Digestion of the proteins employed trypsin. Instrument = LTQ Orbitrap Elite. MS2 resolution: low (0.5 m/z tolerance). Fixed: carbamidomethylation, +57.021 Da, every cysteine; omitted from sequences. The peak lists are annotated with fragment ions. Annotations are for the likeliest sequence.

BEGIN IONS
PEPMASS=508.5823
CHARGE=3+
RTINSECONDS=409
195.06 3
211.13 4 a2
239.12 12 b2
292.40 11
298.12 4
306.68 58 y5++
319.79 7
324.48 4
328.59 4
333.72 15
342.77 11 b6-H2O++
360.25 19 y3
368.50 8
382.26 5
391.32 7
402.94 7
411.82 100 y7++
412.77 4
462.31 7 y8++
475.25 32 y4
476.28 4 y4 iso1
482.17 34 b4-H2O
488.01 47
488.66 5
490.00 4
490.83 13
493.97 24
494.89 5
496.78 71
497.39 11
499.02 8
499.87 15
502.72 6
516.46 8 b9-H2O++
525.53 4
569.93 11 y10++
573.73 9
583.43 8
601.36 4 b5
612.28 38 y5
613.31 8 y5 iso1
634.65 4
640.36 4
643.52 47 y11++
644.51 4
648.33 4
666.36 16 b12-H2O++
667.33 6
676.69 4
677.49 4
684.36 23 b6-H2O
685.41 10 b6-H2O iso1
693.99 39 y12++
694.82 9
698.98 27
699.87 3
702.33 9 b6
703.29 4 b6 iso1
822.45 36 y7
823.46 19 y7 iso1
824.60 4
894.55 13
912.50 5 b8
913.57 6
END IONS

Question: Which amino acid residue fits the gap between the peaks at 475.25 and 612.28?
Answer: They sit 137.03 apart, and that matches histidine (H) (residue mass 137.06).

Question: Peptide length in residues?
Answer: The peptide is 13 residues long.

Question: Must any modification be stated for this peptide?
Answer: No.

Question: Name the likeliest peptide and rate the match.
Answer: HTFNTTPLHDANR (prob. 99%)

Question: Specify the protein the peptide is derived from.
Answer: Uncharacterized protein (Tb08.4A8.150, Q57UZ6), residues 40 to 52.

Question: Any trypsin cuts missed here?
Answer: None.

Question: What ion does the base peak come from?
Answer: The annotation at m/z 411.82 is y7++, which stands for the last 7 residues (PLHDANR), charge 2+.